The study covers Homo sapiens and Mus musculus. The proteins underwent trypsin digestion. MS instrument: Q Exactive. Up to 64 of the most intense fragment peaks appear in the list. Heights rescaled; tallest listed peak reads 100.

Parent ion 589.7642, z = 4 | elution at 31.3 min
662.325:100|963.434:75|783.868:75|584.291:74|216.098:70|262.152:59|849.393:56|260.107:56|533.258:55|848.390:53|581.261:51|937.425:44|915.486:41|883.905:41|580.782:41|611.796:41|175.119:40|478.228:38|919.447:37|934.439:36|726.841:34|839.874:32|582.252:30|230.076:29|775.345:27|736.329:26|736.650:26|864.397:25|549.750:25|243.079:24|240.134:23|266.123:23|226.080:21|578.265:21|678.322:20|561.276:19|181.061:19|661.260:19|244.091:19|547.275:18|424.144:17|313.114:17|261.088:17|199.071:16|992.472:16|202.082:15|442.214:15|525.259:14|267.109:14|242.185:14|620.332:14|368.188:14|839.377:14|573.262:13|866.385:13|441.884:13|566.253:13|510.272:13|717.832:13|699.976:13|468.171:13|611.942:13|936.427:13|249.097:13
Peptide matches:
* MQNDTAENETTEKEEKSESR (prob. 90%)
Elemental formula: C91H150N28O43S | Calculated mass: 2355.0132 Da | Explained intensity: 49% | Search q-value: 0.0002 | Source protein: Caldesmon (CALD1, Q05682) | Position in protein: 137-156 | Taxon: Homo sapiens | Observed mass: 2355.028 Da | Stretches of unproven order: M1-Q2, N3-D4, E12-K13, E15-K16, S17-E18
Marked peaks: 175.119 is y1, 262.152 is y2, 478.228 is y4, 368.188 is y6^2, 864.397 is y7, 561.276 is y9^2, 611.796 is y10^2, 662.325 is y11^2, 441.884 is y11^3, 726.841 is y12^2, 783.868 is y13^2, 848.390 is y14^2, 883.905 is y15^2, 934.439 is y16^2, 260.107 is b2, 661.260 is b6, 717.832 is y12-H2O^2, 775.345 is y13-NH3^2, 839.377 is y14-H2O^2, 839.874 is y14-NH3^2, 243.079 is b2-NH3, 202.082 is int(ND-CO), 216.098 is int(EN-CO), 226.080 is int(EN-H2O), 230.076 is int(ND), 244.091 is int(EN), 442.214 is y11^3+i